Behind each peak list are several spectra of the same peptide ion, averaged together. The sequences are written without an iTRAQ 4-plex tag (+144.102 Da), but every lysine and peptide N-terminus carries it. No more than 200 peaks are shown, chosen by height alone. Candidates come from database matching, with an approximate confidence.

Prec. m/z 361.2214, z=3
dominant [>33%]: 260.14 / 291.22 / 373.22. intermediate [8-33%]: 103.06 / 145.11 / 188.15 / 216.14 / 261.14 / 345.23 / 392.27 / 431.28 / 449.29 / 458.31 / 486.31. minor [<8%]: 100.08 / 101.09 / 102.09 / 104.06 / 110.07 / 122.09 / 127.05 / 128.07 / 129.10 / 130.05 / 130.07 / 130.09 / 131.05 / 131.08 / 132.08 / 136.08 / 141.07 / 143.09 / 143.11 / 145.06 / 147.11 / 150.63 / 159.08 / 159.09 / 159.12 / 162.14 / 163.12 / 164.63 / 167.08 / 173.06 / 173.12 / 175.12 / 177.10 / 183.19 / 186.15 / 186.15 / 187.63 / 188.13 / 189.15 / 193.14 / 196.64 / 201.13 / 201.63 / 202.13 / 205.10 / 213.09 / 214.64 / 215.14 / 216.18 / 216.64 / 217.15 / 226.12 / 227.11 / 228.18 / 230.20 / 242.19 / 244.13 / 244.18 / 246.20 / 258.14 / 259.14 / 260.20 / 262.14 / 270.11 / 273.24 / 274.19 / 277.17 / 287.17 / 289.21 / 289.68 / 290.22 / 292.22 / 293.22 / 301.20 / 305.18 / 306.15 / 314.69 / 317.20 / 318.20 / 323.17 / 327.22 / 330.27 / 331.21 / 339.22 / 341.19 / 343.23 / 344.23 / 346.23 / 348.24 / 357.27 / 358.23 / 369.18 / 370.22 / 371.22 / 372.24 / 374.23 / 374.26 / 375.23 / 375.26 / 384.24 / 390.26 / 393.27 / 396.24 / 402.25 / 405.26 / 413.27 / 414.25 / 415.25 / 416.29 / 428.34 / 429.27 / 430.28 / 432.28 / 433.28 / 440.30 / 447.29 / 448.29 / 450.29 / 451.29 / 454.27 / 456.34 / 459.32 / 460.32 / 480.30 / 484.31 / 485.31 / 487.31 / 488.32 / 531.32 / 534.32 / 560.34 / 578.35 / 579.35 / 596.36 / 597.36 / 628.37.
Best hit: DLLFGTK
Confidence: confident, 99%
Other possibilities: none
Elemental formula: C45[13C]6H84N10[15N]2O13
Protein match: Fructose-bisphosphate aldolase (FBPA, Q7KQL9)
Residues: 67-73
Organism: Plasmodium falciparum
Explained peaks:
- b1, 260.14
- y1, 291.22
- b2, 373.22
- y3, 449.29
- y3-H2O, 431.28
- a2, 345.23
- y3-H2O++, 216.14
- y2, 392.27
- b3, 486.31
- a3, 458.31
- b1 isotope, 261.14
- tag ion, 145.11
- b2 isotope, 374.23
- y1 isotope, 292.22
- y3 isotope, 450.29
- y2-H2O, 374.26
- y3-H2O isotope, 432.28
- GT internal, 159.08
- GT-CO internal, 131.08
- b3 isotope, 487.31
- y4-H2O, 578.35
- a3 isotope, 459.32
- y3-H2O++ isotope, 216.64
- y4, 596.36
- y2-H2O++, 187.63
- y2 isotope, 393.27
- a2 isotope, 346.23
- y2++, 196.64
- GT-H2O internal, 141.07
- FG-CO internal, 177.10
- y1-NH3, 274.19
- b1 2nd isotope, 262.14
- b2 2nd isotope, 375.23
- y4-H2O isotope, 579.35
- y3 2nd isotope, 451.29
- y2-H2O isotope, 375.26
- y4 isotope, 597.36
- y4-H2O++, 289.68
- b3 2nd isotope, 488.32
- y3-H2O 2nd isotope, 433.28
- y1 2nd isotope, 293.22
- FGT internal, 306.15
- FG internal, 205.10
- y3-H2O++ 2nd isotope, 217.15
- y2-H2O++ isotope, 188.13
- a3 2nd isotope, 460.32

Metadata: Sample origin: Plasmodium falciparum. Fragmentation type: HCD.